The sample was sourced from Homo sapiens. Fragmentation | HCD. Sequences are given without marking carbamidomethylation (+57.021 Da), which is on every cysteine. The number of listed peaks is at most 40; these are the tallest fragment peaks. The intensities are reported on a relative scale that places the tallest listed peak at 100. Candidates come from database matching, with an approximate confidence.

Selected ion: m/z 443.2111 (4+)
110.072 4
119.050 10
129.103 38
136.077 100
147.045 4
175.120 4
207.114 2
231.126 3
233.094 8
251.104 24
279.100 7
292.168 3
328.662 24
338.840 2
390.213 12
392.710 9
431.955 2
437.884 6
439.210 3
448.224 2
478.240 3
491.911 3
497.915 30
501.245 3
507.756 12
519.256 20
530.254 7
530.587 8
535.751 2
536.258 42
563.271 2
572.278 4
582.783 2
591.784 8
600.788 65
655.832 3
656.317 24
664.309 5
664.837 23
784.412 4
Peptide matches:
* YDYKGETEKHESQR 0.99
Mods: none
Elemental formula: C75H112N22O28
Bonds covered: 11 of 13
Neutral mass: 1768.815 Da
What each peak is:
y1: 175.120
y3: 390.213
y4: 519.256
y5: 656.317
y5++: 328.662
y6: 784.412
y6++: 392.710
y8++: 507.756
y8+++: 338.840
y9++: 572.278
y10++: 600.788
y11++: 664.837
y12+++: 497.915
y13+++: 536.258
b2: 279.100
y4-H2O: 501.245
y7-H2O++: 448.224
y9-H2O++: 563.271
y10-H2O++: 591.784
y11-H2O++: 655.832
a2: 251.104
int YK: 292.168
imm. H: 110.072
imm. Y: 136.077